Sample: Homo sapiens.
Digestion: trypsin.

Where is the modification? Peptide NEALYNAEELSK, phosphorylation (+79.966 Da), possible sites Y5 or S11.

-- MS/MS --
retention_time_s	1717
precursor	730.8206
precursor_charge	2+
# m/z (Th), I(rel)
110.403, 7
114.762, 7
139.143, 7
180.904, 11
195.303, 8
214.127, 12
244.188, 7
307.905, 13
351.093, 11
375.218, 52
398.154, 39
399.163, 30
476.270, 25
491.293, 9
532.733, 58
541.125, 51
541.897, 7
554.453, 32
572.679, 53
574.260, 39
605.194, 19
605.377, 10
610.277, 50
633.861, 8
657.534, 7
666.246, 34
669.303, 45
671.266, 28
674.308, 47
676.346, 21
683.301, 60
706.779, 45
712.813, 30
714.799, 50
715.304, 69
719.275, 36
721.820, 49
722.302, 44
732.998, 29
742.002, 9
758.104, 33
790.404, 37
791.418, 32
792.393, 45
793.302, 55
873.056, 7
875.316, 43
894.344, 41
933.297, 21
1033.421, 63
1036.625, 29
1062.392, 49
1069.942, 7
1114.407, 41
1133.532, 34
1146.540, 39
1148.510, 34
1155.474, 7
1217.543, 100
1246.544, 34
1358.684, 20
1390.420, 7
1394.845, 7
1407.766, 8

With the modification at Y5, the peptide reads NEALY[Phospho]NAEELSK. The modification must be on Y5, not on S11, to fit y4+ at 476.270, y6+ at 676.346 and b9+ at 1114.407.

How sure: 99%
Marked peaks: 476.270 = y4+, 676.346 = y6+, 722.302 = parent-NH3++, 1033.421 = y8+, 1114.407 = b9+, 1217.543 = y10+